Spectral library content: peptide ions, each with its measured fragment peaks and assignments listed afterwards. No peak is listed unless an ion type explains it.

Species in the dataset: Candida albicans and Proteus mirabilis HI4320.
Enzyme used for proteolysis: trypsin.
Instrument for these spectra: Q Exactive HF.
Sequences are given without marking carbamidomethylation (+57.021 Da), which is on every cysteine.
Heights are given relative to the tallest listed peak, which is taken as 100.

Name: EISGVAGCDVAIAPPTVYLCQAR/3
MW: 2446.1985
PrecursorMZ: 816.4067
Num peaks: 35
129.066 11 int(AG)
133.043 11 immonium C(cam)
136.076 30 immonium Y
143.117 12 int(VA-28)
157.133 17 int(AI-28)
171.113 17 int(VA)
173.129 17 int(IS-28)
175.119 35 y1
181.097 20 int(PT-18)
185.129 14 int(AI)
199.107 18 int(PT)
201.124 15 int(IS)
215.138 51 a2
228.134 13 int(GVA)
243.134 12 b2
278.147 15 int(PPT-18)
289.096 15 int(CQ)
296.158 12 int(PPT)
333.084 23 int(GCD)
369.174 22 b4-18
404.124 29 int(AGCD)
468.244 12 b5-18
486.253 10 b5
534.244 28 y4
539.280 15 b6-18
558.293 11 int(PPTVY)
602.804 21 y10(2+)
647.337 20 y5
810.389 76 y6
889.368 12 b9
909.458 35 y7
1010.513 22 y8
1107.560 63 y9
1204.618 100 y10
1275.653 24 y11
Confidence: 99%

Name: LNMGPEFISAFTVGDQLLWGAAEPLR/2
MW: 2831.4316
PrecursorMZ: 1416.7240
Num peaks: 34
120.081 13 immonium F
155.081 10 int(GP)
175.119 26 y1
199.108 12 int(PE-28)
227.103 65 int(PE)
228.134 26 b2
277.118 10 int(EF)
284.125 34 int(GPE)
368.231 18 y3-17
374.170 56 int(PEF)
385.255 100 y3
415.163 11 int(MGPE)
431.191 18 int(GPEF)
487.257 18 int(PEFI)
514.306 17 y4
585.337 23 y5
625.265 16 b6-17
656.370 18 y6
713.394 69 y7
772.333 30 b7-17
789.363 11 b7
885.415 13 b8-17
899.471 51 y8
1012.557 29 y9
1125.636 12 y10
1253.699 52 y11
1368.710 9 y12
1425.747 68 y13
1524.826 25 y14
1625.865 43 y15
1772.945 31 y16
1843.996 20 y17
1931.016 64 y18
2044.090 20 y19
Confidence: 99%